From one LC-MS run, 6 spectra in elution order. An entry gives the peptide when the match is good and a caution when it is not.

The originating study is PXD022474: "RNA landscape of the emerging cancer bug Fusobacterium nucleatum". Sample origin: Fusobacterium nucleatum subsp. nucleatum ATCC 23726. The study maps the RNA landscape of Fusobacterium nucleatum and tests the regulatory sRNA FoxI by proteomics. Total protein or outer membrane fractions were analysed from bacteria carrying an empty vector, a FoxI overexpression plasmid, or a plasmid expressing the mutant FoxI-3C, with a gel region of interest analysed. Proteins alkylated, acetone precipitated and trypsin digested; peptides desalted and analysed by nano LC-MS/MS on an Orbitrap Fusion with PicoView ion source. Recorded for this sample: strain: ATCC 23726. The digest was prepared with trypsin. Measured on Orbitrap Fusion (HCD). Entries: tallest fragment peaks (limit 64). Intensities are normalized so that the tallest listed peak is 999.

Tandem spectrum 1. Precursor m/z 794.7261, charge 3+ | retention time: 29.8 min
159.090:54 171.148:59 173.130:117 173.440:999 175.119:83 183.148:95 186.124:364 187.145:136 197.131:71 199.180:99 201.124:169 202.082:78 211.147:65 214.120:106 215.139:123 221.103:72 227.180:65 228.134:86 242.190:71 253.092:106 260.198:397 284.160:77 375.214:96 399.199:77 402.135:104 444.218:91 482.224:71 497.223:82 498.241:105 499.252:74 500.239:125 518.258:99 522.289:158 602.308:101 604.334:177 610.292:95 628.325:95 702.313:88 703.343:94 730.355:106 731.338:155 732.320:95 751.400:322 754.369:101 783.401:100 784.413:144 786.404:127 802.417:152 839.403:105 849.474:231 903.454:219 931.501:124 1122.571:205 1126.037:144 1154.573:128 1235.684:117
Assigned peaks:
y2 +IK 260.198
y5 +SQE 604.334
y6 +F 751.400
y9 +ENK 1122.571
y10 +I 1235.684
y13^2 +NSE 783.401
b2 +IN 228.134
b4 +GN 399.199
b7 +DST 702.313
y2-H2O 242.190
Ranked matches:
1) INGNDSTLNSEIENKFSQEIK picked at isotope +2 (0.85)
Modifications: none
Calculated monoisotopic mass: 2379.1554 Da
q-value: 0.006
Stretches of unproven order: I1-N2, G3-N4, D5-T7, N9-E11, E13-K15, S17-E19, I20-K21

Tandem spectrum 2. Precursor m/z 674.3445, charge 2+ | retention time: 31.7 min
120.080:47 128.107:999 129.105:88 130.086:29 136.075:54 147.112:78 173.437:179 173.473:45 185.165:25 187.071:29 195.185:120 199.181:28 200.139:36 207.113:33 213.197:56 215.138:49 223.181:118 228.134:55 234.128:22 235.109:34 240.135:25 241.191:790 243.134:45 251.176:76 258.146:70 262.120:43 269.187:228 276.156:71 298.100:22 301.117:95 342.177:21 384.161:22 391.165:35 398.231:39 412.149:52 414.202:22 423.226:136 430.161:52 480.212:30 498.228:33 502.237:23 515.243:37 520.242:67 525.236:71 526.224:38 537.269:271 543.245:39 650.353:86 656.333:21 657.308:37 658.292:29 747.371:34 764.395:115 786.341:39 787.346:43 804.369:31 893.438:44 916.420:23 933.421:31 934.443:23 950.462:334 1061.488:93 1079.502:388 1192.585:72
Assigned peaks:
y1 +K 147.112
y2 +E 276.156
y3 +F 423.226
y4 +N 537.269
y5 +I 650.353
y6 +N 764.395
y7 +E 893.438
y8 +G 950.462
y9 +E 1079.502
y10 +L 1192.585
b2 +[+42.0106]-LL 269.187
b3 +E 398.231
y1-NH3 130.086
y2-H2O 258.146
y4-NH3 520.242
y6-NH3 747.371
y9-H2O 1061.488
b2-H2O 251.176
a1 128.107
a2 241.191
internal-EG 187.071
internal-NI-CO 200.139
internal-LE-CO 215.138
internal-NI 228.134
internal-LE 243.134
internal-NF 262.120
internal-GEN 301.117
internal-NIN 342.177
internal-NFE 391.165
internal-GENI 414.202
imm(F) 120.080
Ranked matches:
1) [+42.0106]-LLEGENINFEK (0.80)

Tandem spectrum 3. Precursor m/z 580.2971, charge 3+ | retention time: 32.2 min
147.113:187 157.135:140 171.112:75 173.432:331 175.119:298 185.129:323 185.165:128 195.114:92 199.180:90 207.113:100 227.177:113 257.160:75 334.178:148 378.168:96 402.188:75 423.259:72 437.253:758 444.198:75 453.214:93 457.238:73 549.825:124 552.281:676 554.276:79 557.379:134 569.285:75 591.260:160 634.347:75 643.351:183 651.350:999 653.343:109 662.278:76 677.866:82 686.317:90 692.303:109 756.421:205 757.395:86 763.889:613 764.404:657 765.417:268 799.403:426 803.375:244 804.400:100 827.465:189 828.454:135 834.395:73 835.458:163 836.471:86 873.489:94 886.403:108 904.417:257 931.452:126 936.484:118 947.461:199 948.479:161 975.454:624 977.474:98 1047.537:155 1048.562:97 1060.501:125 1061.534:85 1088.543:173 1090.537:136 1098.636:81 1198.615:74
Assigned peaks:
y1 +R 175.119
y3 +YV 437.253
y4 +D 552.281
y5 +V 651.350
y7 +AI 835.458
y10 +FDT 1198.615
y11^2 +R 677.866
y13^2 +GD 763.889
y14^2 +A 799.403
b7 803.375
b7^2 402.188
b8 +T 904.417
b9 +A 975.454
b10 +I 1088.543
y2-NH3 257.160
b2-H2O 195.114
b8-H2O 886.403
b8-NH3^2 444.198
a2 185.129
a9 947.461
internal-VDY 378.168
Ranked matches:
1) [+42.0106]-VAGDRFDTAIVDYVR (0.80)

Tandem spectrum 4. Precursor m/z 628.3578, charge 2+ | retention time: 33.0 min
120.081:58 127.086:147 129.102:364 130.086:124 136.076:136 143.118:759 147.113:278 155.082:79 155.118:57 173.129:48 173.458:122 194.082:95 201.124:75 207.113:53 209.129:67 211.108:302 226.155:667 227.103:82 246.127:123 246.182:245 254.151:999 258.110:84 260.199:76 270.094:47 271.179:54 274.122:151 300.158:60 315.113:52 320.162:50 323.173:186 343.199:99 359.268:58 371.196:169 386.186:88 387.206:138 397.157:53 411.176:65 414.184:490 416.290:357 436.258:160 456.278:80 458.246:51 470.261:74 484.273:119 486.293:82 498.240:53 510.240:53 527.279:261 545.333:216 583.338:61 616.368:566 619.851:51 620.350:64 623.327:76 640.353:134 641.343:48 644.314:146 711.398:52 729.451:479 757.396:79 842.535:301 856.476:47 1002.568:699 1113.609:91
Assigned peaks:
y1 +K 147.113
y2 +V 246.182
y3 +L 359.268
y4 +G 416.290
y5 +E 545.333
y6 +A 616.368
y7 +I 729.451
y8 +L 842.535
y9 +C[+57.0215] 1002.568
b2 +[+26.0157]-VQ 254.151
b3 +C[+57.0215] 414.184
b5 +LI 640.353
b6 +A 711.398
y1-H2O 129.102
y1-NH3 130.086
y10-NH3 1113.609
b3-NH3 397.157
b4-NH3 510.240
b5-NH3 623.327
a2 226.155
a3 386.186
precursor-NH3^2 619.851
internal-C[+57.0215]L-CO 246.127
internal-AEG 258.110
internal-C[+57.0215]L 274.122
internal-EGL 300.158
internal-IAEG 371.196
internal-C[+57.0215]LI 387.206
internal-C[+57.0215]LIA 458.246
precursor-NH3^2 iso1 620.350
Ranked matches:
1) [+26.0157]-VQC[+57.0215]LIAEGLVK (0.85)
Modifications: an acetaldehyde adduct on the N-terminus and carbamidomethylation on C3
Calculated monoisotopic mass: 1254.7006 Da
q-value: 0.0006
Stretches of unproven order: V1-Q2

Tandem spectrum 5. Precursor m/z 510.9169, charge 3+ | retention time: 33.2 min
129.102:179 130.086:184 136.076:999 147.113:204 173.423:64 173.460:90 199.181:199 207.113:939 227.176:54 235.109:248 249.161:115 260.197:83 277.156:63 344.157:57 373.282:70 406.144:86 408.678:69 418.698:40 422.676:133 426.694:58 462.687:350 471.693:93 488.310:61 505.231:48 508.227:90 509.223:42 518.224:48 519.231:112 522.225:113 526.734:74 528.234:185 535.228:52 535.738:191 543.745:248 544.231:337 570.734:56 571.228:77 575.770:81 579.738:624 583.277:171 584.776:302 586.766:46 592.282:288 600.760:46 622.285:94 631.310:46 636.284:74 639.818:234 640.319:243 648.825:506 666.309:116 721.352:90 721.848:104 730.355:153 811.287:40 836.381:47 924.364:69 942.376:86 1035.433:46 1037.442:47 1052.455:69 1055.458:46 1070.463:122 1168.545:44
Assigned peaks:
y1 +K 147.113
y2 +L 260.197
y3 +L 373.282
y4 +D 488.310
y9 1070.463
y9^2 535.738
y10^2 +I 592.282
y11^2 +L 648.825
y12^2 +Y 730.355
b2 +AY 235.109
y1-H2O 129.102
y1-NH3 130.086
y7-H2O 836.381
y7-H2O^2 418.698
y9-H2O 1052.455
y9-H2O^2 526.734
y10-H2O^2 583.277
y11-H2O^2 639.818
y12-H2O^2 721.352
y12-NH3^2 721.848
a2 207.113
internal-LI-CO 199.181
internal-LI 227.176
internal-YL-CO 249.161
internal-YL 277.156
imm(Y) 136.076
y11-H2O^2 iso1 640.319
Ranked matches:
1) AYLISEEAQDLLK with a calcium ion in place of two protons (+37.947 Da); the site is not settled (0.90)

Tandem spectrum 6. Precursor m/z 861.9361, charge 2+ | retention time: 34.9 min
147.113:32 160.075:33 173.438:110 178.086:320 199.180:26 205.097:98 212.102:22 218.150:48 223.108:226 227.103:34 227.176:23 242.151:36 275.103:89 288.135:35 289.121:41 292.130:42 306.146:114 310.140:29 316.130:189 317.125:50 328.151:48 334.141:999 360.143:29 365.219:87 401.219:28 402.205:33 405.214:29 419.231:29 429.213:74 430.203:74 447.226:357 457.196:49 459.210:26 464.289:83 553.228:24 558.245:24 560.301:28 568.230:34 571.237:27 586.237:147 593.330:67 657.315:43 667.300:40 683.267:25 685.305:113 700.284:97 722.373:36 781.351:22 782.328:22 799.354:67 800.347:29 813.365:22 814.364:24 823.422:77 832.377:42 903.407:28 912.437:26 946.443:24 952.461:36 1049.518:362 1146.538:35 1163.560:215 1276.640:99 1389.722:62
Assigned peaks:
y1 +K 147.113
y2 +A 218.150
y3 +F 365.219
y4 +V 464.289
y5 +E 593.330
y6 +E 722.373
y7 +T 823.422
y8 +E 952.461
y9 +P 1049.518
y10 +N 1163.560
y11 +I 1276.640
y12 +L 1389.722
b2 +[+42.0106]-YQ 334.141
b3 +L 447.226
y10-NH3 1146.538
b2-H2O 316.130
b3-H2O 429.213
b3-NH3 430.203
a1 178.086
a2 306.146
a3 419.231
internal-LI-CO 199.180
internal-NP 212.102
internal-PE 227.103
internal-LI 227.176
internal-QL 242.151
internal-PET-H2O 310.140
internal-PET 328.151
internal-ETE 360.143
internal-PETE 457.196
internal-TEEV 459.210
internal-PETEE 586.237
internal-PETEEV 685.305
Ranked matches:
1) [+42.0106]-YQLINPETEEVFAK (0.85)
Modifications: acetylation on the N-terminus
Calculated monoisotopic mass: 1721.8512 Da
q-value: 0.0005
Stretches of unproven order: Y1-Q2